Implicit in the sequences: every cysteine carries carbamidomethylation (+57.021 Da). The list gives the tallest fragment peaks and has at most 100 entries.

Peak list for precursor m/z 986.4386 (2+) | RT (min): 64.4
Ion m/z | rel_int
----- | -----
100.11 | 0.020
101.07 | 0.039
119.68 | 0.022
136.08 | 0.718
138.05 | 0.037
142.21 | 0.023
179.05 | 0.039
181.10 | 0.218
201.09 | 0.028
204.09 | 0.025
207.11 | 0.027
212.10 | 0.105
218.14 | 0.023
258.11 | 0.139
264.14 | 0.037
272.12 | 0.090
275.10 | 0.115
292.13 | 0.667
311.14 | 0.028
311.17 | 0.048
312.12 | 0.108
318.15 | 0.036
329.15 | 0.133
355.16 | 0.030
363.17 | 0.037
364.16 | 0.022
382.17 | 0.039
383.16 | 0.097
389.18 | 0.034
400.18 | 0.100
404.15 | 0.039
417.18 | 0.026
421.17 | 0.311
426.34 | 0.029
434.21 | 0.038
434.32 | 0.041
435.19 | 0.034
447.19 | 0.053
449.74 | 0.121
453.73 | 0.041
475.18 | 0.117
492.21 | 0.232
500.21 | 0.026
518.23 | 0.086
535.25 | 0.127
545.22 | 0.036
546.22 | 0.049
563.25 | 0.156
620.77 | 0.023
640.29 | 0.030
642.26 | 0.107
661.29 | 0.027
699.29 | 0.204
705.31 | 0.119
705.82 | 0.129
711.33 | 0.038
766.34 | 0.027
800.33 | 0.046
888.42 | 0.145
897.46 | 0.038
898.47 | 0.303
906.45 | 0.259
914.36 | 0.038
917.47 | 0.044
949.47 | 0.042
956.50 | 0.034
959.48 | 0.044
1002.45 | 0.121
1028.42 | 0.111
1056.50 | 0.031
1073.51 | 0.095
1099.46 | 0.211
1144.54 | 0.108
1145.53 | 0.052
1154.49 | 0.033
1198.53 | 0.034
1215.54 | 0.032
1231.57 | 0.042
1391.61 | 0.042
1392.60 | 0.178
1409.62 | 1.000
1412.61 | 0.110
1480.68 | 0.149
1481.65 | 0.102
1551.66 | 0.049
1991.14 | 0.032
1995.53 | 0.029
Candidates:
  YQEAAPNVANNTGPHAASC, near certain, 99%
Monoisotopic mass: 1970.8541 Da | Precursor mass error: +4.3 ppm | Backbone bonds with an ion: 13 of 18 | Protein match: Catenin delta-1 (CTNND1, O60716) | Protein positions: 600-618 | Taxon: Homo sapiens | Precursor neutral mass: 1970.863 Da
Labelled peaks:
y1	179.05
y5	545.22
y6	642.26
y7	699.29
y8	800.33
y9	914.36
y10	1028.42
y11	1099.46
y12	1198.53
y14	1409.62
y14(2+)	705.31
y15	1480.68
b2	292.13
b3	421.17
b4	492.21
b5	563.25
y14-H2O	1391.61
y14-NH3	1392.60
b2-NH3	275.10
b3-NH3	404.15
b4-NH3	475.18
b5-NH3	546.22
b18-H2O(2+)	888.42
a2	264.14
a5	535.25
EA internal	201.09
PN internal	212.10
QE internal	258.11
EAA internal	272.12
PNV internal	311.17
QEA internal	329.15
QEAA internal	400.18
immonium Q	101.07
immonium Y	136.08
y14(2+) isotope	705.82

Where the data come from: Sampled organism(s): Homo sapiens. Conditions of this sample: material: cultured cells; method: SILAC triplex (light, medium, heavy), Q Exactive HCD DDA; mixed cell types: embryonic stem cells, embryonic stem cell-derived MSC, bone marrow-derived MSC; extract: nuclear protein fraction; fraction: 4. Ion dissociation was performed by HCD.